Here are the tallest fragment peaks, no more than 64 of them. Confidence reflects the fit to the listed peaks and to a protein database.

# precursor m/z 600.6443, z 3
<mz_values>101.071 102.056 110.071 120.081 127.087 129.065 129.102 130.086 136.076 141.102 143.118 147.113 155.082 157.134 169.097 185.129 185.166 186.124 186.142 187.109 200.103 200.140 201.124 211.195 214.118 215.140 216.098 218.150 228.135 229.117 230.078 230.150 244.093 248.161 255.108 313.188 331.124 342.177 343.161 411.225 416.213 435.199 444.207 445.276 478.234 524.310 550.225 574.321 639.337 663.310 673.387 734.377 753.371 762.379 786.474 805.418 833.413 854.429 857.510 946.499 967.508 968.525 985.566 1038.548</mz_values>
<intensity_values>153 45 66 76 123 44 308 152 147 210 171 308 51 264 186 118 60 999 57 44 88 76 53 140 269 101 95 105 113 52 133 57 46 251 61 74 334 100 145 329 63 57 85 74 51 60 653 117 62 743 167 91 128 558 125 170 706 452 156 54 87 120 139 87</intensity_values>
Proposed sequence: DRYDLVAITNDIYTK
Probability correct: 0.99
Modifications: none
Monoisotopic mass: 1798.9101 Da
Mass error: +0.5 ppm
Share of listed intensity explained: 61%
Bond coverage: 12 of 14
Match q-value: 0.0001
Source protein: Urease accessory protein UreG (ureG, Q0KCP3)
Position in protein: 37-51
Organism: Cupriavidus necator
Observed mass: 1798.911 Da
Matched peaks:
ion	m/z
y(1)	147.11
y(2)	248.16
y(3)	411.23
y(4)	524.31
y(5)	639.34
y(6)	753.37
y(7)	854.43
y(8)	967.51
y(9)	1038.55
b(3)	435.20
b(4)	550.23
b(5)	663.31
b(6)	762.38
b(7)	833.41
b(8)	946.50
y(1)-18	129.10
y(1)-17	130.09
y(2)-18	230.15
b(2)-17	255.11
a(7)	805.42
AI-28 internal	157.13
AI internal	185.13
DL-28 internal	201.12
IT internal	215.14
TN internal	216.10
DL internal	229.12
ND internal	230.08
TND internal	331.12
NDI internal	343.16
ITND internal	444.21
imm(Y)	136.08

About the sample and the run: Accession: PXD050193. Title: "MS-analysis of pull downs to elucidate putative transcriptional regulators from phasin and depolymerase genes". The sample comes from Cupriavidus necator H16. Conditions of this sample: strain: Re2058/pCB113 (derived from H16); material: promoter pull-down eluate from crude protein extract; medium: mineral salts medium with canola oil and urea; treatment: promoter DNA pull-down. Proteins were digested with trypsin. The instrument was Q Exactive HF. Multiply charged fragments may be listed at their singly charged m/z, since the data were charge-deconvoluted.